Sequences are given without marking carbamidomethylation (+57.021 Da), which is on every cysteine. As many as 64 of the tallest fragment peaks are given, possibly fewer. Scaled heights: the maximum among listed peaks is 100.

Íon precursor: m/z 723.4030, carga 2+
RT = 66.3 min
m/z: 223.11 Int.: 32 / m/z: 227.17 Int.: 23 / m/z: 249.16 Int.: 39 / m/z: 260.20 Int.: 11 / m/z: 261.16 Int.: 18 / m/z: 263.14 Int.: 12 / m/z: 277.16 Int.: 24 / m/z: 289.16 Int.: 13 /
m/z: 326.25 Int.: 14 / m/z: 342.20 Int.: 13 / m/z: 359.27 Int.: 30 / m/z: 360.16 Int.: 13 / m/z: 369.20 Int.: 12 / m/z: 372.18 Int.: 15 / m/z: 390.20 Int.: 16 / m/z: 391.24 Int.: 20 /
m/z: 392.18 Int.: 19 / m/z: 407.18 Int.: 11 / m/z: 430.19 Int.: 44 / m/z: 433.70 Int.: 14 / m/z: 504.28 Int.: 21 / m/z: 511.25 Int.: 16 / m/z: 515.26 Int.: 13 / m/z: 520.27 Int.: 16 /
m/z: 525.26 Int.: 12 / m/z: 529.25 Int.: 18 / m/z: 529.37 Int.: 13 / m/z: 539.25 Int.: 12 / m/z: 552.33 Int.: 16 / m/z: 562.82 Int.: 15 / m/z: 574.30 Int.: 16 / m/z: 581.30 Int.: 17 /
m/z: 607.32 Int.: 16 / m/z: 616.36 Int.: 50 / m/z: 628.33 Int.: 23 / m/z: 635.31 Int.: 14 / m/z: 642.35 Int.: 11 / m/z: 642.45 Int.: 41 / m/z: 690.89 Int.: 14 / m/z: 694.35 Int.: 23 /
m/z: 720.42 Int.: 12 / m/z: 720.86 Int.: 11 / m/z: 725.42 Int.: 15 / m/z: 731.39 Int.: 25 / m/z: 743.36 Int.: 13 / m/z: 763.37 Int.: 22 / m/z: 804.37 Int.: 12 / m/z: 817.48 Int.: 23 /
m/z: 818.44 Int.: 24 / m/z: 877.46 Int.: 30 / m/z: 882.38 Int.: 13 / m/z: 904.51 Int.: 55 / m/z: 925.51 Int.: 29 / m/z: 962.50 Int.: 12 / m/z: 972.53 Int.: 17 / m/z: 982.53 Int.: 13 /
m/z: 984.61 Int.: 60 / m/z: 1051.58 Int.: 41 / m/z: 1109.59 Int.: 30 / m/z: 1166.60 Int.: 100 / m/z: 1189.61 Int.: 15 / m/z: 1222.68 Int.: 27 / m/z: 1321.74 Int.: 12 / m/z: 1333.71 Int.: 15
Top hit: SGM(+15.99)GIDNLLGIVLK (0.90)
Mods: oxidation on M3 | Elemental formula: C63H112N16O20S | Calculated mass: 1444.7960 Da | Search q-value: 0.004 | Order not shown by the fragments: S1-I5, D6-L8, G10-I11, L13-K14
Interpreted peaks: 260.20 (y2); 359.27 (y3); 529.37 (y5); 642.45 (y6); 984.61 (y9)

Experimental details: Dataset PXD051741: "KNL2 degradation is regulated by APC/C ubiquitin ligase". The analysed material came from Arabidopsis thaliana. Conditions of this sample: extract: IgG bead affinity purification, in-gel tryptic digest. The protein sample was treated with trypsin for digestion. For these measurements the instrument was maXis.